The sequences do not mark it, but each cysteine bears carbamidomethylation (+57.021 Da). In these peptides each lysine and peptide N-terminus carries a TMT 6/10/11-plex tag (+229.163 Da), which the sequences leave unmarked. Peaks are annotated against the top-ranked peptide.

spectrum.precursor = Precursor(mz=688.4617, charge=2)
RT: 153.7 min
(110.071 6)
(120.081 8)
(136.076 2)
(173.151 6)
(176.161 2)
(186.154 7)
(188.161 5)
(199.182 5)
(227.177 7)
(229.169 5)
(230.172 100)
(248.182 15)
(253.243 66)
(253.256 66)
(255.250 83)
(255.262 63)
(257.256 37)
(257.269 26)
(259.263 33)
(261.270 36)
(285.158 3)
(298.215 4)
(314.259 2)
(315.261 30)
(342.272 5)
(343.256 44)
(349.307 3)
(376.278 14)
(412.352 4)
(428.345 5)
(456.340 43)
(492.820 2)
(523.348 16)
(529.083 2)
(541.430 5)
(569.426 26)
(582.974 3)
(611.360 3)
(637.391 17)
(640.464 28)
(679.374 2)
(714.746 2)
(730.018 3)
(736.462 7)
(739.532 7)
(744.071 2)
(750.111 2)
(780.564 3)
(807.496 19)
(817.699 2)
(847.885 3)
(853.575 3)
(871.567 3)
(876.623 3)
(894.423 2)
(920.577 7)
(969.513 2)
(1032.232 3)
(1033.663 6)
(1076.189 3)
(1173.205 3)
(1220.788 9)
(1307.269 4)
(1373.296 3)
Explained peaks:
* 376.278 = y1 +K
* 523.348 = y2 +F
* 637.391 = y3 +N
* 736.462 = y4 +V
* 807.496 = y5 +A
* 920.577 = y6 +I
* 1033.663 = y7 +L
* 343.256 = b1 +I
* 456.340 = b2 +L
* 569.426 = b3 +I
* 640.464 = b4 +A
* 739.532 = b5 +V
* 853.575 = b6 +N
* 315.261 = a1
* 428.345 = a2
* 541.430 = a3
* 285.158 = AVN internal
* 298.215 = LIA internal
* 120.081 = immonium F
* 230.172 = whole tag
Interpretation: ILIAVNFK
Confidence in the match: 0.99
Modified residues: only the fixed ones | Bond coverage: 7 of 7 | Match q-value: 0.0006 | Taxon: Mytilus galloprovincialis | Neutral mass: 1374.909 Da

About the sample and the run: The sample material stems from Mytilus galloprovincialis. Conditions of this sample: material: oocytes; multiplexed conditions: seawater control, DMSO 1.5 M, ethylene glycol 1.5 M, each cryoprotectant with flash freezing or monitored slow freezing; fraction: 8. Enzyme used for proteolysis: trypsin. The mass spectrometer used for acquisition was LTQ Orbitrap Elite.